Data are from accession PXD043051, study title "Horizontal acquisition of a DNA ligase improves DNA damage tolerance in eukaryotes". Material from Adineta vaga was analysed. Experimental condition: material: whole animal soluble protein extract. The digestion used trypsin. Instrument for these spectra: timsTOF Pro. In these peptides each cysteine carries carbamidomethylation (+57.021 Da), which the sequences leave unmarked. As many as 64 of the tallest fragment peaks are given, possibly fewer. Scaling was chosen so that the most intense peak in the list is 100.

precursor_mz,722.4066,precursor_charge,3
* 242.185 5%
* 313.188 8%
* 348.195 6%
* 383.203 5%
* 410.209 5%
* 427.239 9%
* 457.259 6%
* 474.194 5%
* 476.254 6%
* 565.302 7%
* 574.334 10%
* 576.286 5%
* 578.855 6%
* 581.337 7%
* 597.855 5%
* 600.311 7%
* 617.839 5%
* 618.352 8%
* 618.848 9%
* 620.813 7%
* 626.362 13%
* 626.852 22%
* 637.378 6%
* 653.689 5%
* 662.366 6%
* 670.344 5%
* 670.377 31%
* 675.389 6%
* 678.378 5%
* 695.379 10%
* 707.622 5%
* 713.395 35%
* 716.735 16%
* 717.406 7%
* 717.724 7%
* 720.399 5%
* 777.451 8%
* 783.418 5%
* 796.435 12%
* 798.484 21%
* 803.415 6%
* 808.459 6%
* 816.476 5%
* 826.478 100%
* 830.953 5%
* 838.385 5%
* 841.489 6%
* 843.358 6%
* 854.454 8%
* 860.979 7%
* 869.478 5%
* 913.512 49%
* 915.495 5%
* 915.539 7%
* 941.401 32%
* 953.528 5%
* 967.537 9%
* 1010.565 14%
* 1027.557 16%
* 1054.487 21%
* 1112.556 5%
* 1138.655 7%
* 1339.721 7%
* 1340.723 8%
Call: IRNEISIPSKNPLEQWLK (prob. 99%)
Precursor mass error: -1.1 ppm | Bond coverage: 9 of 17 | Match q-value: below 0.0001 | Measured neutral mass: 2164.198 Da
Fragment assignments:
ion	m/z
y2-H2O	242.185
PSK internal	313.188
b6-H2O++	348.195
y7++	457.259
y4	574.334
b11-H2O++	617.839
b11-NH3++	618.352
b11-NH3++ M+1	618.848
b5	626.362
b11++	626.852
y11++	670.377
b12++	675.389
b6-H2O	695.379
b6	713.395
precursor-NH3+++	716.735
b14++	796.435
a7	798.484
b7-H2O	808.459
y6	816.476
b7	826.478
y7	913.512
b16++	953.528
b9	1010.565
y8	1027.557
b10	1138.655
y11	1339.721
y11 M+1	1340.723